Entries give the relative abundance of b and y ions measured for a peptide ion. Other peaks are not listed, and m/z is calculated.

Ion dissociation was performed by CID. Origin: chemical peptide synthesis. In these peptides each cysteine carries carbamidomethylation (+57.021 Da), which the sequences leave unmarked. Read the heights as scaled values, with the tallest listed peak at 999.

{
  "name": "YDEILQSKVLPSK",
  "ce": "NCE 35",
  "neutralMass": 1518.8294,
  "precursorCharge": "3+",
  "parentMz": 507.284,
  "data": [[234.145, 20, "y2"], [279.098, 210, "b2"], [331.198, 60, "y3"], [379.742, 50, "y7++"], [408.140, 80, "b3"], [444.282, 120, "y4"], [489.251, 140, "b8++"], [500.314, 230, "y9++"], [521.224, 30, "b4"], [538.785, 20, "b9++"], [543.350, 60, "y5"], [556.856, 220, "y10++"], [621.377, 999, "y11++"], [634.308, 20, "b5"], [678.890, 400, "y12++"], [687.369, 30, "b12++"], [758.477, 30, "y7"], [886.536, 10, "y8"]]
}

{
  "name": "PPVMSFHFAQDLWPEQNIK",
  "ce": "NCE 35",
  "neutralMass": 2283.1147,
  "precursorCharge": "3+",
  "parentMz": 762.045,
  "data": [[294.181, 60, "b3"], [316.174, 10, "y5++"], [364.701, 50, "y6++"], [374.240, 30, "y3"], [398.694, 20, "b7++"], [425.222, 30, "b4"], [472.228, 70, "b8++"], [502.298, 60, "y4"], [507.747, 110, "b9++"], [571.776, 140, "b10++"], [629.290, 909, "b11++"], [631.341, 90, "y5"], [635.825, 70, "y10++"], [659.322, 70, "b6"], [671.344, 140, "y11++"], [685.832, 649, "b12++"], [728.394, 999, "y6"], [744.878, 130, "y12++"], [778.871, 290, "b13++"], [796.381, 100, "b7"], [813.407, 40, "y13++"], [827.398, 40, "b14++"], [886.941, 10, "y14++"], [891.919, 60, "b15++"], [914.473, 440, "y7"], [943.449, 40, "b8"], [955.948, 50, "b16++"], [995.978, 30, "y16++"], [1012.970, 70, "b17++"], [1014.487, 80, "b9"], [1027.557, 110, "y8"], [1045.512, 30, "y17++"], [1069.512, 140, "b18++"], [1094.038, 70, "y18++"], [1142.584, 100, "y9"], [1257.572, 20, "b11"], [1270.643, 30, "y10"], [1341.680, 30, "y11"], [1370.656, 40, "b12"], [1556.735, 20, "b13"]]
}

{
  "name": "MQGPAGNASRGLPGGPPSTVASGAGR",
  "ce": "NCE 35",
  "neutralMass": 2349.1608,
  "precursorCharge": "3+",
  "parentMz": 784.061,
  "data": [[260.106, 30, "b2"], [317.128, 30, "b3"], [360.199, 40, "y4"], [414.181, 20, "b4"], [447.231, 30, "y5"], [451.738, 30, "y10++"], [485.218, 40, "b5"], [500.265, 420, "y11++"], [514.241, 40, "b11++"], [518.268, 150, "y6"], [528.775, 30, "y12++"], [542.239, 20, "b6"], [557.286, 170, "y13++"], [570.783, 260, "b12++"], [605.812, 839, "y14++"], [617.337, 60, "y7"], [619.309, 80, "b13++"], [647.820, 70, "b14++"], [656.282, 60, "b7"], [662.354, 80, "y15++"], [676.330, 250, "b15++"], [690.865, 90, "y16++"], [718.384, 80, "y8"], [724.857, 100, "b16++"], [727.319, 260, "b8"], [768.916, 150, "y17++"], [773.383, 120, "b17++"], [805.416, 60, "y9"], [812.432, 110, "y18++"], [814.351, 20, "b9"], [816.899, 30, "b18++"], [847.950, 70, "y19++"], [867.423, 30, "b19++"], [902.469, 110, "y10"], [904.972, 90, "y20++"], [916.957, 50, "b20++"], [933.482, 190, "y21++"], [952.476, 30, "b21++"], [969.001, 50, "y22++"], [970.452, 20, "b10"], [995.992, 40, "b22++"], [999.522, 170, "y11"], [1017.527, 140, "y23++"], [1024.503, 30, "b23++"], [1027.474, 10, "b11"], [1046.038, 999, "y24++"], [1056.543, 50, "y12"], [1060.021, 20, "b24++"], [1088.532, 30, "b25++"], [1110.067, 20, "y25++"], [1113.565, 50, "y13"], [1140.558, 470, "b12"], [1210.617, 420, "y14"], [1294.632, 20, "b14"], [1323.702, 20, "y15"], [1351.654, 100, "b15"]]
}

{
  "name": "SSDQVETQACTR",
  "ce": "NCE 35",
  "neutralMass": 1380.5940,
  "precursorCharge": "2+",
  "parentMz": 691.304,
  "data": [[276.167, 70, "y2"], [290.098, 20, "b3"], [418.157, 90, "b4"], [436.197, 330, "y3"], [482.729, 20, "y8++"], [507.234, 470, "y4"], [517.225, 280, "b5"], [546.759, 80, "y9++"], [635.293, 260, "y5"], [646.268, 280, "b6"], [647.788, 90, "y11++"], [736.341, 529, "y6"], [747.316, 90, "b7"], [865.383, 999, "y7"], [875.374, 180, "b8"], [946.411, 220, "b9"], [964.452, 250, "y8"], [1092.510, 30, "y9"], [1106.442, 90, "b10"], [1207.537, 60, "y10"]]
}

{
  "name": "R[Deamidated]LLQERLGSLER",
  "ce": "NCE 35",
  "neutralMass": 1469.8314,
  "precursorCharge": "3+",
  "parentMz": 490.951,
  "data": [[175.119, 130, "y1"], [209.126, 60, "y3++"], [281.153, 60, "y5++"], [304.162, 150, "y2"], [321.184, 40, "b5++"], [337.695, 80, "y6++"], [384.261, 50, "b3"], [399.235, 430, "b6++"], [415.746, 519, "y7++"], [417.246, 200, "y3"], [455.777, 999, "b7++"], [480.267, 70, "y8++"], [484.288, 979, "b8++"], [504.278, 180, "y4"], [512.319, 80, "b4"], [527.804, 100, "b9++"], [544.296, 90, "y9++"], [561.299, 999, "y5"], [584.346, 100, "b10++"], [600.838, 90, "y10++"], [641.362, 70, "b5"], [648.867, 210, "b11++"], [657.380, 120, "y11++"], [674.383, 360, "y6"], [797.463, 120, "b6"], [910.547, 10, "b7"]]
}